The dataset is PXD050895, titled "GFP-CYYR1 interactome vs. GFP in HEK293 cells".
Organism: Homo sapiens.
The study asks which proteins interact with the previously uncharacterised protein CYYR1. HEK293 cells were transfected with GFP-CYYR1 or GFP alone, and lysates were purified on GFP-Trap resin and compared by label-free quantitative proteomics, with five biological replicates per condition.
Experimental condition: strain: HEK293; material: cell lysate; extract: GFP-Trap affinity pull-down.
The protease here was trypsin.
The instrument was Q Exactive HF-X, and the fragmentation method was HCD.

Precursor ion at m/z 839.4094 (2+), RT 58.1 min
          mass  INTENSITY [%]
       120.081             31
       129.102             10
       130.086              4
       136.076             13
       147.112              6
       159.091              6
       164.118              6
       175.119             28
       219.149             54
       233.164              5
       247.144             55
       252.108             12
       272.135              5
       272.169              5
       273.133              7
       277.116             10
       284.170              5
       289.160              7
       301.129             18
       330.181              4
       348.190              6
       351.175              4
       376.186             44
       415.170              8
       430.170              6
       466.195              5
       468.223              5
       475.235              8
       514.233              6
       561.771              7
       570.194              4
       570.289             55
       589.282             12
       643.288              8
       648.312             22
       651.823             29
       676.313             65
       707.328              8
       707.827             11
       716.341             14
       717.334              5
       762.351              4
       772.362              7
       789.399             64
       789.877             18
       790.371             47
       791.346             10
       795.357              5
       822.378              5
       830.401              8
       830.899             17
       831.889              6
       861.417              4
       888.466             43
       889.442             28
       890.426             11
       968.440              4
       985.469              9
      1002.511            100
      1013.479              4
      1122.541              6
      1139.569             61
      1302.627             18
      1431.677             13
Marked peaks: 175.119 is y1; 289.160 is y2; 475.235 is y3; 589.282 is y4; 789.399 is y6; 888.466 is y7; 1139.569 is y9; 570.289 is y9^2+; 1302.627 is y10; 651.823 is y10^2+; 1431.677 is y11; 716.341 is y11^2+; 789.877 is y12^2+; 247.144 is b2; 376.186 is b3; 676.313 is b5; 1002.511 is b8; 272.135 is y2-NH3; 1122.541 is y9-NH3; 561.771 is y9-NH3^2+; 707.328 is y11-H2O^2+; 707.827 is y11-NH3^2+; 985.469 is b8-NH3; 219.149 is a2; 348.190 is a3; 648.312 is a5; 830.401 is parent-H2O^2+; 830.899 is parent-NH3^2+; 252.108 is HN internal; 273.133 is YH-CO internal; 277.116 is FE internal; 301.129 is YH internal; 351.175 is HNV internal; 415.170 is YHN internal; 430.170 is EYH internal; 120.081 is immonium F; 136.076 is immonium Y; 159.091 is immonium W
Best match: VFEYHNVLSNWNR
Estimated probability: 99%
PTMs: none | Chemical formula: C77H108N22O21 | Calculated monoisotopic mass: 1676.8059 Da | Mass error: -1.0 ppm | Backbone bonds with an ion: 12 of 12 | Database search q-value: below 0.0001 | Source protein: Amyloid protein-binding protein 2 (APPBP2, Q92624) | Location: 533-545 | Precursor neutral mass: 1676.804 Da